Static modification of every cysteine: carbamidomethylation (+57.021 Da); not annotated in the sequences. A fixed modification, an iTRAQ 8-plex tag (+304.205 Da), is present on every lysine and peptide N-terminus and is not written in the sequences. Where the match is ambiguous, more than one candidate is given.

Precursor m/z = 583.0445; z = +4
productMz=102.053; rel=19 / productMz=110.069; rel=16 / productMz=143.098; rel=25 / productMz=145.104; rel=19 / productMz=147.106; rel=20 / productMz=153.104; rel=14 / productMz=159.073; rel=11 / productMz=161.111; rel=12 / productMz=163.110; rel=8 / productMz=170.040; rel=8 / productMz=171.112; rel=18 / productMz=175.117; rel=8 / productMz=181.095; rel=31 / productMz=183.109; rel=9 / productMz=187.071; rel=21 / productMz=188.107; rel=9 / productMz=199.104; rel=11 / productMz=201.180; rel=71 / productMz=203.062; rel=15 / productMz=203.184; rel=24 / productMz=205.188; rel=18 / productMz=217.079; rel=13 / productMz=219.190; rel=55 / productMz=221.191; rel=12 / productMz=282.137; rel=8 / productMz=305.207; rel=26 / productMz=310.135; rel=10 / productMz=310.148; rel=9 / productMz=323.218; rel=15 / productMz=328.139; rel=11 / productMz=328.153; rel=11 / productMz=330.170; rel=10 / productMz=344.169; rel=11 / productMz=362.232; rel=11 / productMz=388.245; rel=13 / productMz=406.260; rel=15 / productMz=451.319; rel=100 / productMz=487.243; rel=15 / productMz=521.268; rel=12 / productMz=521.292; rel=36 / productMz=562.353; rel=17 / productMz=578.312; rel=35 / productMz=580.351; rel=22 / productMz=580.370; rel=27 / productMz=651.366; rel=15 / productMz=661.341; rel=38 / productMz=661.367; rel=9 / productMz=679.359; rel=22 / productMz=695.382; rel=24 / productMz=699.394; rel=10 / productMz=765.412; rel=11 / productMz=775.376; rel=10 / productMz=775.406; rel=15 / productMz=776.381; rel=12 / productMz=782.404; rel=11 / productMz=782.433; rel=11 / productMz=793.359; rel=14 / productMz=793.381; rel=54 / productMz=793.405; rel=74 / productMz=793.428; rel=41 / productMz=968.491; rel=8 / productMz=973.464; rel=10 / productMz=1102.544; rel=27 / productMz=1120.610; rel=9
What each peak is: 451.319 [y(1)+]; 580.370 [y(2)+]; 695.382 [y(3)+]; 782.433 [y(4)+]; 968.491 [y(6)+]; 406.260 [b(1)+]; 521.292 [b(2)+]; 578.312 [b(3)+]; 679.359 [b(4)+]; 793.405 [b(5)+]; 562.353 [y(2)-H2O+]; 765.412 [y(4)-NH3+]; 661.341 [b(4)-H2O+]; 775.376 [b(5)-H2O+]; 776.381 [b(5)-NH3+]; 1102.544 [b(8)-H2O+]; 651.366 [a(4)+]; 328.153 [int PTE]; 330.170 [int TEV]
Best match: TDGTNPTEVAAGESDEK (prob. 99%)
Mods: only the fixed ones
Chemical formula: C82[13C]14H157N25[15N]2O39
Precursor mass error: -2.3 ppm
Matched intensity: 39%
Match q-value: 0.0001
Protein: La protein (Ahy_B10g104983, A0A444X700)
Species: Arachis hypogaea
Stretches of unproven order: P6-A11, G12-E13

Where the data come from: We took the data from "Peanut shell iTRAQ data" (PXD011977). Biological source: Arachis hypogaea. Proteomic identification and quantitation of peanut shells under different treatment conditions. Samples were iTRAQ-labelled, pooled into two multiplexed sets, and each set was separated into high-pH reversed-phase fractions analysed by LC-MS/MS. Sample conditions: run type: fraction series; material: shell; extract: high-pH reversed-phase peptide fraction; itraq channels: mixed treatment conditions. The digesting enzyme was trypsin. Analysis was carried out on TripleTOF 5600.